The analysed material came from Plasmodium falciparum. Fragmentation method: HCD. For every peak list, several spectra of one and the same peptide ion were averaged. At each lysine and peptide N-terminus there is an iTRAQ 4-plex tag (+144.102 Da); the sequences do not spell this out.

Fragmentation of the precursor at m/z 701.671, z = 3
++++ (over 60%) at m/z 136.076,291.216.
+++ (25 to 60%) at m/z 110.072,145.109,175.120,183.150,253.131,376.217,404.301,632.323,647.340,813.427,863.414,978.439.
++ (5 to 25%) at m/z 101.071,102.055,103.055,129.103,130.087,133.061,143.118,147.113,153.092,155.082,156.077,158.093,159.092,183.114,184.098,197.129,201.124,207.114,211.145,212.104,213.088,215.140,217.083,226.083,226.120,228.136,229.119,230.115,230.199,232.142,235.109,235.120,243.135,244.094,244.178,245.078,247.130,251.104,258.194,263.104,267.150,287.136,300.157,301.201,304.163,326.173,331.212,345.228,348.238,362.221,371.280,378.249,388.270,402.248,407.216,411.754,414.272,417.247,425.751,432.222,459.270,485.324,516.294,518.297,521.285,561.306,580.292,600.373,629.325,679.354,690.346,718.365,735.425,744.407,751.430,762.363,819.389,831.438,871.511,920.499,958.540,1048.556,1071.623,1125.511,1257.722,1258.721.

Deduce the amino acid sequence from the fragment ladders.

For precursor m/z 701.671 and charge 3+: neutral mass 2101.991 Da.

In the y series, reading runs from the C-terminus and begins at water plus a proton (19.018):
y1 175.120: +156.102 = R
y2 304.163: +129.043 = E
y3 417.247: +113.084 = L/I
y4 518.297: +101.050 = T
y5 647.340: +129.043 = E
y6 762.363: +115.023 = D
y7 863.414: +101.051 = T
y8 978.439: +115.025 = D
y9 1125.511: +147.072 = F
MH+ - last y ion: 977.49 = a gap (residues unknown)

b series (read from the N-terminus; start 1.007, a proton):
b1 258.194: +257.187 = L/I with the terminal +144.10
b2 345.228: +87.034 = S
b3 402.248: +57.020 = G
b4 516.294: +114.046 = N
b6 744.407: +228.113 = possibly D + L/I, or E + V, or M + P
b7 831.438: +87.031 = S

The complement of y 1125.511 lies 147.06 from b 831.438: F

That gives LSGN<gap 228.113>SFFDTDETLER; these steps do not settle the rest. Mass does not tell L from I, so L stands for either.

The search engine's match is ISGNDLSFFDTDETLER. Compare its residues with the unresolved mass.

228.113 Da is DL, whose residues add up to 228.111.
Its calculated mass is 2101.993 Da, and the precursor gives 2101.991.

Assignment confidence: 0.99
Peak identities:
175.120  y1
304.163  y2
417.247  y3
518.297  y4
647.340  y5
762.363  y6
863.414  y7
978.439  y8
1125.511  y9
258.194  b1
345.228  b2
402.248  b3
516.294  b4
744.407  b6
831.438  b7
158.093  y1-NH3
287.136  y2-NH3
629.325  y5-H2O
813.427  b7-H2O
230.199  a1
102.055  immonium E
145.109  intact tag